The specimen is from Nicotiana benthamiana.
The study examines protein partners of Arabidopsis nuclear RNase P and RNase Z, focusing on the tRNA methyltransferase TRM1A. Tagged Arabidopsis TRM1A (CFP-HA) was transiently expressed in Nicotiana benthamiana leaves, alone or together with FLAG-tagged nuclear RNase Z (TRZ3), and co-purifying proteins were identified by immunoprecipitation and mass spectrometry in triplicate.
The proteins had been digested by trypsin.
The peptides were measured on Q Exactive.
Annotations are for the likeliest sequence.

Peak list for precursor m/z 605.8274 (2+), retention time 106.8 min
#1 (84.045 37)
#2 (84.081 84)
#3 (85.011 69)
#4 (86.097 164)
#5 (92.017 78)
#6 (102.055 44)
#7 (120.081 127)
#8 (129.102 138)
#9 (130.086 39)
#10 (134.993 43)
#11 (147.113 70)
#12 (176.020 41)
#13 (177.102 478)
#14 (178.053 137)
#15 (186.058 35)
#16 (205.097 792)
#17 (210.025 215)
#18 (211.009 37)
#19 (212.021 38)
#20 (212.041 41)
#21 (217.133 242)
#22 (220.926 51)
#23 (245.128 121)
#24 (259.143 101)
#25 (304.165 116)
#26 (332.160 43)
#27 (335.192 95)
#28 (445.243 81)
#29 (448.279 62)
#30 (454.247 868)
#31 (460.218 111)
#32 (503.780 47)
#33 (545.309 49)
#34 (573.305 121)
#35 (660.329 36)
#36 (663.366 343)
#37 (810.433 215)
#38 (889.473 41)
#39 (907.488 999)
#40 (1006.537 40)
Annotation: 907.488 -> y8, 454.247 -> y8++, 205.097 -> b2, 177.102 -> a2, 663.366 -> y6, 217.133 -> internal PF-CO, 810.433 -> y7, 86.097 -> L/I immonium, 129.102 -> y1-H2O, 120.081 -> F immonium, 245.128 -> internal PF, 573.305 -> internal PFSQI, 304.165 -> b3, 460.218 -> internal PFSQ, 335.192 -> y3, 84.081 -> K-NH3 immonium, 445.243 -> y8-H2O++, 147.113 -> y1, 448.279 -> y4, 503.780 -> y9++, 332.160 -> internal PFS, 889.473 -> y8-H2O, 130.086 -> y1-NH3, 84.045 -> Q-NH3 immonium
Proposed sequence: GFVPFSQISTK
Confidence: 0.99
Precursor error: +0.7 ppm
Share of listed intensity explained: 84%
Bond coverage: 7 of 10
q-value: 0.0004
Residues whose order the peaks leave open: G1-F2, S6-Q7, S9-T10